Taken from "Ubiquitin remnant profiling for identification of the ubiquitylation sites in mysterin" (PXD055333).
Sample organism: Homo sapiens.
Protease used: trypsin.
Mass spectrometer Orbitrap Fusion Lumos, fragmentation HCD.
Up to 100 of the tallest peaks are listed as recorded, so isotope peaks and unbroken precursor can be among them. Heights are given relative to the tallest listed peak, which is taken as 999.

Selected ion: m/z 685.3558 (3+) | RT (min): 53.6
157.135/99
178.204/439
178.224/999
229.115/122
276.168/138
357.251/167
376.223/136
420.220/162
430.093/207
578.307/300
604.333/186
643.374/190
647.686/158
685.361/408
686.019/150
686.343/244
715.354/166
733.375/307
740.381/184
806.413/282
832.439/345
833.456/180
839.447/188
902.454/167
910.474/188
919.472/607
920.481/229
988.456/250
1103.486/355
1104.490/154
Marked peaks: 376.223 = y3 +TQK | 604.333 = y5 +VE | 733.375 = y6 +E | 832.439 = y7 +V | 919.472 = y8 +S | 578.307 = b5 | 806.413 = b7 +LD | 715.354 = y6-H2O | 902.454 = y8-NH3 | 685.361 = precursor 3+ | 920.481 = y8 M+1
Peptide call: NLHNVLDSK(+114.04)SVEVETQK (highly likely)
PTMs: a diglycine remnant of ubiquitin on K9; Error: +0.8 ppm; Bonds covered: 7 of 16; From protein: Centromere protein F (CENPF, P49454); Location: 681-697; Residues whose order the peaks leave open: N1-V5, L6-D7, S8-K9, V13-E14, T15-K17